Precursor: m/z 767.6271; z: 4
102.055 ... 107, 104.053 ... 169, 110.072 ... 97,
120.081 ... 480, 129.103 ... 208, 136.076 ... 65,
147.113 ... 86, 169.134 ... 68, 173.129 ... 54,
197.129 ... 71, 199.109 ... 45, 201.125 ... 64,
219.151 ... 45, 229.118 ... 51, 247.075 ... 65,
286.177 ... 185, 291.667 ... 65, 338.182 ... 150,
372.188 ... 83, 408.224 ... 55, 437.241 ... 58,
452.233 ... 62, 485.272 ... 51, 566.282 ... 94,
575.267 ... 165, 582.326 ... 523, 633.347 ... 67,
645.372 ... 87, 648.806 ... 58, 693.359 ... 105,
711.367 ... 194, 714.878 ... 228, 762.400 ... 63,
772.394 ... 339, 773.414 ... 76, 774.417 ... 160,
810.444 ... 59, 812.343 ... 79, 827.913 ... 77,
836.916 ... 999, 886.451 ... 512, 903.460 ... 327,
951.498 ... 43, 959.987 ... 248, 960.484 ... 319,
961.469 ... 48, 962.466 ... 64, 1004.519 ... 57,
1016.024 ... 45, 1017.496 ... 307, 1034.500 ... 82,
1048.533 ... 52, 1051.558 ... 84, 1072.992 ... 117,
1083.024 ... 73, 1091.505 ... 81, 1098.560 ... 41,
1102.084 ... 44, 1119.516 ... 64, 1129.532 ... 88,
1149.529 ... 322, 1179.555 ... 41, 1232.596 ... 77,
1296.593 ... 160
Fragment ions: 147.113 is y1 +K | 372.188 is y4 +N[-17.0265]GA | 485.272 is y5 +L | 582.326 is y6 +P | 291.667 is y6^2 | 711.367 is y7 +E | 810.444 is y8 +V | 633.347 is y12^2 | 714.878 is y13^2 +Y | 772.394 is y14^2 +D | 836.916 is y15^2 +E | 886.451 is y16^2 +V | 959.987 is y17^2 +F | 1017.496 is y18^2 +D | 1083.024 is y19^2 +M | 201.125 is b2 +TV | 338.182 is b3 +H | 645.372 is b6 +PPL | 774.417 is b7 +E | 903.460 is b8 +E | 452.233 is b8^2 | 1034.500 is b9 +M | 1149.529 is b10 +D | 575.267 is b10^2 | 1296.593 is b11 +F | 648.806 is b11^2 | 1072.992 is b18^2 | 1129.532 is b19^2 +L | 129.103 is y1-18 | 693.359 is y7-18 | 827.913 is y15-18^2 | 173.129 is a2 | 229.118 is internal VE | 247.075 is internal MD | 437.241 is internal PPLE | 566.282 is internal PPLEE | 102.055 is immonium E | 104.053 is immonium M | 110.072 is immonium H | 120.081 is immonium F | 136.076 is immonium Y | 960.484 is y17^2 isotope
Sequences that fit:
* TVHPPLEEMDFVEDYARDLVEPLN[-17.0265]GAK [70%]
Observed mass: 3066.479 Da

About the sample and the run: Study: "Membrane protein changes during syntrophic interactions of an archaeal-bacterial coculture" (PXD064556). Organisms in this study: Nitratidesulfovibrio vulgaris str. Hildenborough and Methanococcus maripaludis S2. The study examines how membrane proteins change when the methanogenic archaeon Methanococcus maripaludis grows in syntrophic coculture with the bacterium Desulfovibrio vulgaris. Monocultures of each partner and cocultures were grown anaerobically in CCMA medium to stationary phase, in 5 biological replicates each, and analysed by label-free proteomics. Sample details: treatment: monoculture; material: whole cells; medium: CCMA medium, anaerobic, 37 °C; time: stationary phase. The sample was digested using trypsin. Fragmentation by HCD; spectra measured on Orbitrap Exploris 480.